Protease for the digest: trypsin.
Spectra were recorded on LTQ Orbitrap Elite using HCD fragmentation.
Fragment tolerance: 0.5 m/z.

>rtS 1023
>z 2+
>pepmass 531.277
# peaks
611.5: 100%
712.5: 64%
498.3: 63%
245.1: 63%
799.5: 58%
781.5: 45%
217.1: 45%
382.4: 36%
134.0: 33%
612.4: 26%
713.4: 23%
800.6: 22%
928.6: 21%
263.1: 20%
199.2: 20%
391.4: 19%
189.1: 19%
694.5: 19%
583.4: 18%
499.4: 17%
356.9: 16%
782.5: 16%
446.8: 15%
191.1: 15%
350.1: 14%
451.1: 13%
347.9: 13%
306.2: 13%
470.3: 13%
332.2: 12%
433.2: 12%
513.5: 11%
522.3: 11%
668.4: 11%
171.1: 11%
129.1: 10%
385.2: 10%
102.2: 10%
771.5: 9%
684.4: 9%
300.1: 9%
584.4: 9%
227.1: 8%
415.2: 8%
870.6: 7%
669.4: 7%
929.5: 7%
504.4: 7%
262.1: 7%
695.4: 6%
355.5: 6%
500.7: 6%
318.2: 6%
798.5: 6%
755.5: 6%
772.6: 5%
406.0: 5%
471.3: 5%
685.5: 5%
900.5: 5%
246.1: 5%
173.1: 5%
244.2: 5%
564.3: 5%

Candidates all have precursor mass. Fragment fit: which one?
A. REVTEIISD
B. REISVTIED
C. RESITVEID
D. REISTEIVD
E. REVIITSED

Candidate E: REVIITSED.

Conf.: firm
Ions assigned:
mz,ion
134.0,y1 +D
263.1,y2 +E
350.1,y3 +S
451.1,y4 +T
564.3,y5 +I
385.2,b3 +REV
498.3,b4 +I
611.5,b5 +I
306.2,b5++
712.5,b6 +T
356.9,b6++
799.5,b7 +S
928.6,b8 +E
332.2,y3-H2O
433.2,y4-H2O
694.5,b6-H2O
781.5,b7-H2O
129.1,a1
470.3,a4
583.4,a5
684.4,a6
771.5,a7
900.5,a8
522.3,prec-H2O++
499.4,b4 13C
612.4,b5 13C
713.4,b6 13C
800.6,b7 13C
929.5,b8 13C